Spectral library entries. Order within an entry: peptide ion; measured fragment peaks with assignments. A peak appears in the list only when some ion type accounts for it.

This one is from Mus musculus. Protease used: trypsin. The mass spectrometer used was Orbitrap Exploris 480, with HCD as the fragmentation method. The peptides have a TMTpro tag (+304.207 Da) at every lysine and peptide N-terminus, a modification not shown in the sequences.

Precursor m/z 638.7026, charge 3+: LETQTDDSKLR
<peaks>
> mz 175.12 intens 999 [y1]
> mz 305.22 intens 744 [intact tag]
> mz 404.28 intens 444 [y4 2+]
> mz 418.30 intens 388 [b1]
> mz 461.79 intens 415 [y5 2+]
> mz 547.34 intens 328 [b2]
> mz 630.38 intens 248 [b3-H2O]
> mz 633.85 intens 642 [y8 2+]
> mz 648.39 intens 432 [b3]
> mz 807.54 intens 229 [y4]
</peaks>
Confidence in the match: 99%

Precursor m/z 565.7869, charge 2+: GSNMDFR
<peaks>
> mz 120.08 intens 109 [Imm-F]
> mz 157.11 intens 14 [y1-H2O]
> mz 158.09 intens 74 [y1-NH3]
> mz 175.12 intens 197 [y1]
> mz 247.08 intens 10 [int MD]
> mz 305.16 intens 97 [y2-NH3]
> mz 305.22 intens 11 [intact tag]
> mz 322.19 intens 999 [y2]
> mz 362.24 intens 16 [b1]
> mz 437.22 intens 14 [y3]
> mz 449.27 intens 25 [b2]
> mz 545.30 intens 11 [b3-H2O]
> mz 563.31 intens 105 [b3]
> mz 568.26 intens 13 [y4]
> mz 665.27 intens 11 [y5-NH3]
> mz 666.36 intens 17 [a4]
> mz 694.36 intens 29 [b4]
> mz 769.34 intens 11 [y6]
> mz 809.38 intens 206 [b5]
</peaks>
Confidence in the match: 99%

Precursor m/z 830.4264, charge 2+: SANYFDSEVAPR
<peaks>
> mz 120.08 intens 98 [Imm-F]
> mz 136.08 intens 83 [Imm-Y]
> mz 175.12 intens 200 [y1]
> mz 255.15 intens 233 [y2-NH3]
> mz 272.17 intens 143 [y2]
> mz 305.22 intens 124 [intact tag]
> mz 326.18 intens 64 [y3-NH3]
> mz 343.21 intens 86 [y3]
> mz 392.25 intens 121 [b1]
> mz 442.28 intens 251 [y4]
> mz 463.29 intens 64 [b2]
> mz 577.33 intens 184 [b3]
> mz 658.36 intens 999 [y6]
> mz 740.39 intens 210 [b4]
> mz 773.38 intens 78 [y7]
> mz 887.46 intens 61 [b5]
> mz 920.45 intens 70 [y8]
> mz 1002.49 intens 196 [b6]
> mz 1083.52 intens 67 [y9]
> mz 1218.57 intens 125 [b8]
</peaks>
Confidence in the match: 99%

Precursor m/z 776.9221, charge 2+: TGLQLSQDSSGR
<peaks>
> mz 158.09 intens 114 [y1-NH3]
> mz 175.12 intens 174 [y1]
> mz 215.12 intens 65 [y2-NH3]
> mz 232.14 intens 45 [y2]
> mz 302.15 intens 63 [y3-NH3]
> mz 305.22 intens 85 [intact tag]
> mz 319.17 intens 71 [y3]
> mz 331.13 intens 44 [int SQD]
> mz 378.27 intens 38 [a1]
> mz 388.20 intens 58 [y4-H2O]
> mz 389.18 intens 35 [y4-NH3]
> mz 406.21 intens 999 [y4]
> mz 406.26 intens 178 [b1]
> mz 463.29 intens 107 [b2]
> mz 504.21 intens 40 [y5-NH3]
> mz 521.24 intens 89 [y5]
> mz 548.38 intens 74 [a3]
> mz 576.37 intens 191 [b3]
> mz 632.27 intens 48 [y6-NH3]
> mz 649.29 intens 39 [y6]
> mz 676.44 intens 44 [a4]
> mz 704.43 intens 323 [b4]
> mz 719.30 intens 35 [y7-NH3]
> mz 736.33 intens 151 [y7]
> mz 767.92 intens 76 [p-H2O 2+]
> mz 768.42 intens 94 [p-H2O 2+ isotope]
> mz 817.52 intens 173 [b5]
> mz 849.41 intens 153 [y8]
> mz 904.55 intens 97 [b6]
> mz 977.47 intens 119 [y9]
> mz 1090.55 intens 67 [y10]
> mz 1147.58 intens 178 [y11]
> mz 1147.64 intens 124 [b8]
</peaks>
Confidence in the match: 99%